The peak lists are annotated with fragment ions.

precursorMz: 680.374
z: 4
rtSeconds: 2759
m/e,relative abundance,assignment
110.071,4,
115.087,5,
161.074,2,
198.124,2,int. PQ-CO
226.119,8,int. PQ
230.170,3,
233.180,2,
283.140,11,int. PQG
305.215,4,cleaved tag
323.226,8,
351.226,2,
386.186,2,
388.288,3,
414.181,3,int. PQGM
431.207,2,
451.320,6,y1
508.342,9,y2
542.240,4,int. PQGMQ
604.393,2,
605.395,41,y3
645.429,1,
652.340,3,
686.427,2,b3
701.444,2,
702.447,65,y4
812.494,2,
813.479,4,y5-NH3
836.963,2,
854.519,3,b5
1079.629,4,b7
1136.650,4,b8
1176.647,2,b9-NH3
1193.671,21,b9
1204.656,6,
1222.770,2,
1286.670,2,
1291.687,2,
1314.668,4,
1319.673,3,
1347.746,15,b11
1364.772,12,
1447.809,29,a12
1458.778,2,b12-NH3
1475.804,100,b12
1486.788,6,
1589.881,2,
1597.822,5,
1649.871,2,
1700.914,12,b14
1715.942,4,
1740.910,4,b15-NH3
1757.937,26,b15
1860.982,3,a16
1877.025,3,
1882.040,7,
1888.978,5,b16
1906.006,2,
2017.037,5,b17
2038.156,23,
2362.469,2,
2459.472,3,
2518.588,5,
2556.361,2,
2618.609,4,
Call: [TMTpro]-PQRPAPQGGPGQPQGMQPPGK[TMTpro]
ID confidence: 95%
Modifications: a TMTpro tag on the N-terminus and a TMTpro tag on K21
Molecular formula: C106[13C]14H194N32[15N]4O33S
Intensity explained: 73%
Protein: Synapsin-2 (Syn2, Q63537)
Organism: Rattus norvegicus
Neutral mass: 2717.467 Da
Order taken from the database: P1-R3, P4-A5, P6-Q7, P10-G11, P13-Q14

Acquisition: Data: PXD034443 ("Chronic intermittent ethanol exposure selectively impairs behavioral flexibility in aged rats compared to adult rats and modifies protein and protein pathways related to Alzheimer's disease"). The specimen is from Rattus norvegicus. Cleavage enzyme: trypsin. Run on Q Exactive HF.